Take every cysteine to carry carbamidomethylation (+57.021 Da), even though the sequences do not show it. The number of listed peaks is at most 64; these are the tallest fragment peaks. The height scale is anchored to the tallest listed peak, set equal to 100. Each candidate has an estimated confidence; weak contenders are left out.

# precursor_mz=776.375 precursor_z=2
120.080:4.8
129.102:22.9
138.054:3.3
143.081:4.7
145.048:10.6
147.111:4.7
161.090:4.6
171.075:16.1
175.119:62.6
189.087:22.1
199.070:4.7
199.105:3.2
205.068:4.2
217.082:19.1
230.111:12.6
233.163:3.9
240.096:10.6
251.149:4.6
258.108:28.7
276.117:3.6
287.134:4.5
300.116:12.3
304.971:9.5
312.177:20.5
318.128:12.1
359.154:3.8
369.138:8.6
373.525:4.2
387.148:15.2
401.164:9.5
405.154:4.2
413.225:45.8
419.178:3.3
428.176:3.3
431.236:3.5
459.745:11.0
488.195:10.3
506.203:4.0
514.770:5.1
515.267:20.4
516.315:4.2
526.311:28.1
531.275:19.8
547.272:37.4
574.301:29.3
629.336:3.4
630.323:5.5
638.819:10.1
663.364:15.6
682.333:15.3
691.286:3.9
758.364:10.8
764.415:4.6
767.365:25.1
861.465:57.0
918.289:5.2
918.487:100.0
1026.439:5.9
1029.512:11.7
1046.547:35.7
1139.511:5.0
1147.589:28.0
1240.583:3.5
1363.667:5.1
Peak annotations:
y1 +R 175.12
y2 +H 312.18
y3 +T 413.23
y4 +L 526.31
y5 +H 663.36
y6 +T 764.42
y7 +P 861.47
y7^2+ 431.24
y8 +G 918.49
y8^2+ 459.75
y9 +Q 1046.55
y10 +T 1147.59
y10^2+ 574.30
y11^2+ +E 638.82
y12 +S 1363.67
y12^2+ 682.33
b2 +ST 189.09
b3 +S 276.12
b4 +E 405.15
b5 +T 506.20
b7 +QG 691.29
b10 +PTH 1026.44
b11 +L 1139.51
b12 +T 1240.58
y9-17 1029.51
y9-18^2+ 514.77
y9-17^2+ 515.27
b2-18 171.08
b3-18 258.11
b4-18 387.15
b5-18 488.20
a2 161.09
precursor-18^2+ 767.37
int(SE-18) 199.07
int(PT) 199.11
int(SE) 217.08
int(TQ) 230.11
int(HL) 251.15
int(TQG) 287.13
int(TSE-18) 300.12
int(TSE) 318.13
int(ETQ) 359.15
int(TSET) 419.18
Rank 1: STSETQGPTHLTHR (confidence 99%)
Calculated mass: 1550.7437 Da | Share of listed intensity explained: 80% | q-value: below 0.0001 | Protein match: DNA-directed RNA polymerase II subunit GRINL1A (Polr2m, Q6P6I6) | Protein positions: 125-138 | Organism: Mus musculus | Observed mass: 1550.735 Da | Order not fixed by the main ion series: S1-T2

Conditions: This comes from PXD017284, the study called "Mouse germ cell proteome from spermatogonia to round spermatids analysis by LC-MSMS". The origin of the sample is Mus musculus. The sample: material: male germ cells; time: round spermatids; fraction: fraction 1. The enzyme used for digestion was trypsin. The measurements used Q Exactive HF as the mass spectrometer and HCD for fragmentation.